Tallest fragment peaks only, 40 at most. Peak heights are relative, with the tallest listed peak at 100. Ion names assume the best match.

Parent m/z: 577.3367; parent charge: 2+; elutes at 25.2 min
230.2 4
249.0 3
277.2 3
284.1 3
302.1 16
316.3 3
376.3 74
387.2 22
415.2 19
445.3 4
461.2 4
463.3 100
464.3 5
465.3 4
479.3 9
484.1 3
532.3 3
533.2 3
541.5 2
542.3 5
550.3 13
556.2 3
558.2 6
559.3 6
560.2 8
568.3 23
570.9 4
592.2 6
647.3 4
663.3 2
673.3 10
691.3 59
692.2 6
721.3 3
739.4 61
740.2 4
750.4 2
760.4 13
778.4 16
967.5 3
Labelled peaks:
* 376.3 = y1
* 463.3 = y2
* 739.4 = y4
* 967.5 = y6
* 302.1 = b3
* 415.2 = b4
* 691.3 = b6
* 778.4 = b7
* 445.3 = y2-18
* 559.3 = y3-17
* 284.1 = b3-18
* 560.2 = b5-18
* 673.3 = b6-18
* 760.4 = b7-18
* 387.2 = a4
* 550.3 = a5
* 663.3 = a6
* 750.4 = a7
* 568.3 = prec-18^2
* 464.3 = y2+i
* 692.2 = b6+i
* 740.2 = y4+i
Interpretation: VSDIYLSK(+229.16)
Conf.: almost certain
Other possibilities: nothing close
PTMs: a TMT 6/10/11-plex tag on K8; Molecular formula: C50[13C]4H89N10[15N]O16; Precursor mass error: -0.4 ppm; Matched intensity: 87%; Backbone bonds with an ion: 5 of 7; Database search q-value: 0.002; Neutral mass: 1152.659 Da; Order taken from the database: V1-S2, Y5-L6

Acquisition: The study's record names Homo sapiens and Mus musculus. The study asks how the CTLH (GID) ubiquitin ligase complex, directed by YPEL5, eliminates RNA-regulatory proteins during late erythropoiesis. These runs are the 12 basic reversed-phase fractions of one TMT-multiplexed proteomics experiment on sorted blood reticulocytes, apparently comparing mice deficient in UBE2H or MAEA (CTLH pathway components) with controls. The sample: material: sorted blood reticulocytes; method: TMT multiplexed, SPS-MS3 with FAIMS; fraction: BPRP fraction 01. Enzyme used for proteolysis: trypsin. Spectra were acquired by CID fragmentation. Expect fragment mass errors of up to 0.5 m/z.